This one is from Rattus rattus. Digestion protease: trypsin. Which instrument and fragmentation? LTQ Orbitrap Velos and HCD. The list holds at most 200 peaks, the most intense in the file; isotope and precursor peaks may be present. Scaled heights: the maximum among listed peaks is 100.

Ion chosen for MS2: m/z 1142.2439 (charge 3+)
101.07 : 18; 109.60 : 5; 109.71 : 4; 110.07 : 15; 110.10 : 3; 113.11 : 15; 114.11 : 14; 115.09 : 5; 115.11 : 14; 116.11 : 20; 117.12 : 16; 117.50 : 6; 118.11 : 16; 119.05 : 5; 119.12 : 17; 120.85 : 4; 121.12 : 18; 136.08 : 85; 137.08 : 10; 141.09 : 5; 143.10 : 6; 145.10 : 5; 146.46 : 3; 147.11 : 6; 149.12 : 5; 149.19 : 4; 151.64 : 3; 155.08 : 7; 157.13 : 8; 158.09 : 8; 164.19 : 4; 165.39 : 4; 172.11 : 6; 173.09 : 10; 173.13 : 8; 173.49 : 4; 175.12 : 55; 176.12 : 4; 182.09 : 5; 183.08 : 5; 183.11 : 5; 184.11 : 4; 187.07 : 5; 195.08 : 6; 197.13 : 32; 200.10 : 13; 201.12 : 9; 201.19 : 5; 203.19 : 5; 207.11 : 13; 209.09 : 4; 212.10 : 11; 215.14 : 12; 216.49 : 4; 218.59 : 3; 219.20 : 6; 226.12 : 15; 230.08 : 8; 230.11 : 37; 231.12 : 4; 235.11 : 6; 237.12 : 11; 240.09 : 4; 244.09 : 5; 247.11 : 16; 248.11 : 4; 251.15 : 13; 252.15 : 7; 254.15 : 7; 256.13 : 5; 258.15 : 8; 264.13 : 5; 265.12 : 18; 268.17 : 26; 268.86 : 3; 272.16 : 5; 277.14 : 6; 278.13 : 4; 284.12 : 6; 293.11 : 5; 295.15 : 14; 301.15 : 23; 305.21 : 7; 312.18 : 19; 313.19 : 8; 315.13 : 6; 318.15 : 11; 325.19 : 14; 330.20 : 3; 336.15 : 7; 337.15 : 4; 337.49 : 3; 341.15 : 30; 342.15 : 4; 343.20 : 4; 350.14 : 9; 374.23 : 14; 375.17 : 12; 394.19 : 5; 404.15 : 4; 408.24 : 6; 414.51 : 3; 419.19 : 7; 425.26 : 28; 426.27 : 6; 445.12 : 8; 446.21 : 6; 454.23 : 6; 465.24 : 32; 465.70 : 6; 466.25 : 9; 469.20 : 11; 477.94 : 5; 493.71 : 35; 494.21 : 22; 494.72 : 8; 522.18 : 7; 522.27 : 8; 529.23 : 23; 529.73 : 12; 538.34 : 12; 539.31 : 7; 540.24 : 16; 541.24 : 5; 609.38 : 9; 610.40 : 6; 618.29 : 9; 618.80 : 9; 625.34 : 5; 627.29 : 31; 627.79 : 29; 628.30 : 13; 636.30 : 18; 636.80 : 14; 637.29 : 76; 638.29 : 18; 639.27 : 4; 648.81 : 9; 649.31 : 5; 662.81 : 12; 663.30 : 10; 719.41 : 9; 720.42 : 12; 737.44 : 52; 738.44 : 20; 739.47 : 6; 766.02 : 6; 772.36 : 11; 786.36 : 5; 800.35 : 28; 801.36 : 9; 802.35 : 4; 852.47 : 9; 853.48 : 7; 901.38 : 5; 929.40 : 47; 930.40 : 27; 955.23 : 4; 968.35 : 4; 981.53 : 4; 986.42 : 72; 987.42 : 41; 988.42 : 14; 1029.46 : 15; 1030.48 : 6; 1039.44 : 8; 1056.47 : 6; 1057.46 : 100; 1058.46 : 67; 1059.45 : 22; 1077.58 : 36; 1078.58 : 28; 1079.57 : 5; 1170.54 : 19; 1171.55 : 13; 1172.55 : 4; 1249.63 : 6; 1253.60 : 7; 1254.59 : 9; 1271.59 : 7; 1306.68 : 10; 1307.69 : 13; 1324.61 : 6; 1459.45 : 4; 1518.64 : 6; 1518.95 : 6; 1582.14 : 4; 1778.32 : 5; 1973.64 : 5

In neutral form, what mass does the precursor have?
Neutral mass: 3423.710 Da; formula: (m/z − 1.00728) × 3.

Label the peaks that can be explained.
y1 +R = 175.12, y2 +H = 312.18, y3 +L = 425.26, y4 +I = 538.34, y5 +A = 609.38, y6 +Q = 737.44, y7 +D = 852.47, y9 +PQ = 1077.58, y11²⁺ +AT = 625.34, y12 +G = 1306.68, b1 +[iTRAQ8plex]-C[Carbamidomethyl] = 465.24, b2 +G = 522.27, b3 +D = 637.29, b4 +Y = 800.35, b5 +E = 929.40, b6 +G = 986.42, b7 +A = 1057.46, b8 +L = 1170.54, b9 +T = 1271.59, y1-NH3 = 158.09, y2-NH3 = 295.15, y3-NH3 = 408.24, y6-NH3 = 720.42, b7-H2O = 1039.44, b10-H2O = 1324.61, a4 = 772.36, a7 = 1029.46, internal TA-H2O = 155.08, internal QA-CO = 172.11, internal TA = 173.09, internal LS-CO = 173.13, internal LS-H2O = 183.11, internal EG = 187.07, internal LT-H2O = 197.13, internal QA = 200.10, internal LS = 201.12, internal AY-CO = 207.11, internal TQ-H2O = 212.10, internal LT = 215.14, internal PQ = 226.12, internal TQ = 230.11, internal AY = 235.11, internal YT-CO = 237.12, internal QD = 244.09, internal YT-H2O = 247.11, internal LH = 251.15, internal ALS-H2O = 254.15, internal SLG = 258.15, internal YT = 265.12, internal ALS = 272.16, internal YE = 293.11, internal TQA = 301.15, internal QAL = 313.19, internal DQA = 315.13, internal TAY-H2O = 318.15, internal TAY = 336.15, internal PQD = 341.15, internal GALT = 343.20, internal YEG = 350.14, internal QAIL = 426.27, internal PQDQ = 469.20, internal PQDQA = 540.24, Q immonium = 101.07, H immonium = 110.07, Y immonium = 136.08, tag ion = 305.21, reporter ion = 113.11, reporter ion = 114.11, reporter ion = 115.11, reporter ion = 116.11, reporter ion = 117.12, reporter ion = 118.11, reporter ion = 119.12, reporter ion = 121.12, Y immonium iso1 = 137.08, y1 iso1 = 176.12, internal TQ iso1 = 231.12, internal YT-H2O iso1 = 248.11, internal PQD iso1 = 342.15, b1 iso1 = 466.25, internal PQDQA iso1 = 541.24, y5 iso1 = 610.40, b3 iso1 = 638.29, y6 iso1 = 738.44, b4 iso1 = 801.36, b4 iso2 = 802.35, y7 iso1 = 853.48, b5 iso1 = 930.40, b6 iso1 = 987.42, b6 iso2 = 988.42, a7 iso1 = 1030.48, b7 iso1 = 1058.46, b7 iso2 = 1059.45, y9 iso1 = 1078.58, b8 iso1 = 1171.55, b8 iso2 = 1172.55, y12 iso1 = 1307.69

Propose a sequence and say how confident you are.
{"[iTRAQ8plex]-C[Carbamidomethyl]GDYEGALTAYTQALSLGATPQDQAILHR": "99%"}

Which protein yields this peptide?
Protein unc-45 homolog A (Unc45a, Q32PZ3, Rattus norvegicus), residues 34 to 62 (not unique: other genes encoding it, 1).

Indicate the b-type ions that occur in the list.
b1, b2, b3, b4, b5, b6, b7, b8 and b9.